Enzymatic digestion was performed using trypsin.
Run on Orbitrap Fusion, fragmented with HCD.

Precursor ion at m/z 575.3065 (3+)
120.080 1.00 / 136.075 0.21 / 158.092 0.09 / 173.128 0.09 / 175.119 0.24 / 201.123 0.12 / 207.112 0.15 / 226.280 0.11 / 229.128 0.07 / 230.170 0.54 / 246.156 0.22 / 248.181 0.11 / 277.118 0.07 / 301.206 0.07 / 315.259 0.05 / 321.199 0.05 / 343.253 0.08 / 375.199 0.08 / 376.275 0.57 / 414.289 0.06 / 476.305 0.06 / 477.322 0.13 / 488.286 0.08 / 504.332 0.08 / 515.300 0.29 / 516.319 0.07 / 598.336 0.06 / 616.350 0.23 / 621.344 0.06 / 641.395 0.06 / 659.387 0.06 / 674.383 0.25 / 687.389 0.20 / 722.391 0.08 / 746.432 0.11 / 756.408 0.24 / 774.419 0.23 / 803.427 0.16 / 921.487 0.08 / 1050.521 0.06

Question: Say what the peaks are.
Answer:
m/z 175.119: y1
m/z 246.156: y2
m/z 375.199: y3
m/z 488.286: y4
m/z 674.383: y6
m/z 803.427: y7
m/z 343.253: b1
m/z 515.300: b3
m/z 616.350: b4
m/z 687.389: b5
m/z 774.419: b6
m/z 921.487: b7
m/z 1050.521: b8
m/z 158.092: y1-NH3
m/z 229.128: y2-NH3
m/z 598.336: b4-H2O
m/z 756.408: b6-H2O
m/z 315.259: a1
m/z 173.128: SL-CO internal
m/z 201.123: SL internal
m/z 277.118: FE internal
m/z 120.080: imm F
m/z 230.170: tag ion

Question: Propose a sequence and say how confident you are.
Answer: [TMT6plex]-IGDTASFEVSLEAR
Match probability: 0.99
Lower-ranked matches: none close